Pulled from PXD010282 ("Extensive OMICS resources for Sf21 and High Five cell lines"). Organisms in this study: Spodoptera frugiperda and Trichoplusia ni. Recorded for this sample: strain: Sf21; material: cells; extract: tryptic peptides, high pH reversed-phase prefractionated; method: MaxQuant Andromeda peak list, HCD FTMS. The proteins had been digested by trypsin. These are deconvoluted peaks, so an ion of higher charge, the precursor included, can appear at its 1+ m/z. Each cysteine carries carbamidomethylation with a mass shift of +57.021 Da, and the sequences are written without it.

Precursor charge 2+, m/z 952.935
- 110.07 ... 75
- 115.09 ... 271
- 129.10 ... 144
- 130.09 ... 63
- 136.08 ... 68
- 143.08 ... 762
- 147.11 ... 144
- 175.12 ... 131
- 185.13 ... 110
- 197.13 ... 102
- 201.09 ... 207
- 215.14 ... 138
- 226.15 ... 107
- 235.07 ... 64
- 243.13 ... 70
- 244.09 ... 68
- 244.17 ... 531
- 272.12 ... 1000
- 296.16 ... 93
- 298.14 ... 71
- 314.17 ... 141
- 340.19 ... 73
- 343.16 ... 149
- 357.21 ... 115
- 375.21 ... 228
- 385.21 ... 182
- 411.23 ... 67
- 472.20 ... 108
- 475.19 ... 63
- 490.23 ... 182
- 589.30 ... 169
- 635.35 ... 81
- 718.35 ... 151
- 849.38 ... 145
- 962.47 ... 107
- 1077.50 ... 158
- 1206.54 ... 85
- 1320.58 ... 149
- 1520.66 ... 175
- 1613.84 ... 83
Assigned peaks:
147.11 y1
244.17 y2
375.21 y3
490.23 y4
589.30 y5
718.35 y6
849.38 y7
962.47 y8
1077.50 y9
1206.54 y10
1320.58 y11
1520.66 y13
143.08 b2
272.12 b3
385.21 b4
129.10 y1-H2O
130.09 y1-NH3
226.15 y2-H2O
115.09 a2
357.21 a4
185.13 IA internal
201.09 AE internal
215.14 EI-CO internal
243.13 EI internal
244.09 EN internal
296.16 AEI-H2O internal
314.17 AEI internal
472.20 NEDL internal
475.19 MEVD internal
Proposed peptide: AAEIAENEDLMEVDMPK - 99%
Formula: C79H129N19O31S2 | Calculated mass: 1903.8543 Da | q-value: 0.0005